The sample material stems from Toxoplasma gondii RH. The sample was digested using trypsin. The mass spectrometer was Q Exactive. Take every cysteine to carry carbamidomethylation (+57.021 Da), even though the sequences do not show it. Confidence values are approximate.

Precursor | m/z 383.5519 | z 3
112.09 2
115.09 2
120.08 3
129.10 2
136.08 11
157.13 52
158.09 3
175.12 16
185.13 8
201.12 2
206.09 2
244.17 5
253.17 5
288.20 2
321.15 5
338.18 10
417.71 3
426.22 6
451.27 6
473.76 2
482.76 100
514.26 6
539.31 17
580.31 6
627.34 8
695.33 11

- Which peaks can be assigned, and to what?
  175.12 is y1, 338.18 is y2, 451.27 is y3, 580.31 is y4, 695.33 is y5, 426.22 is y6 2+, 482.76 is y7 2+, 539.31 is y8 2+, 185.13 is b2, 158.09 is y1-NH3, 321.15 is y2-NH3, 417.71 is y6-NH3 2+, 473.76 is y7-H2O 2+, 157.13 is a2, 514.26 is int(LRDE), 112.09 is imm(R-NH3), 136.08 is imm(Y)

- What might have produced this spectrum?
  AILRDEIYR
P(correct): 99%

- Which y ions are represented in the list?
  y1, y2, y3, y4, y5, y6, y7 and y8.